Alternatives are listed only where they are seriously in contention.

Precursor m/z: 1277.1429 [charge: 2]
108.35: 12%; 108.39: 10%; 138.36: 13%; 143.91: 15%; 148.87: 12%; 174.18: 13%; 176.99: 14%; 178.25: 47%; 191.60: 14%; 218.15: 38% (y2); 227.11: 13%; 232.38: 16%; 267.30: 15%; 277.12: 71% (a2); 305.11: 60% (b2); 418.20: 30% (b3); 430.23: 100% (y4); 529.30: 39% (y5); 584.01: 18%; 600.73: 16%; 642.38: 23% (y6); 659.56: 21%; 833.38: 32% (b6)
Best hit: [Delta:H(2)C(2)]-DYITQWSYGVDETLTLLVPDAK [long shot]

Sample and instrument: Organism(s): Prevotella intermedia ATCC 25611 = DSM 20706. Experimental condition: strain: ATCC 25611. The proteins had been digested by trypsin. For these measurements the instrument was Orbitrap Fusion Lumos.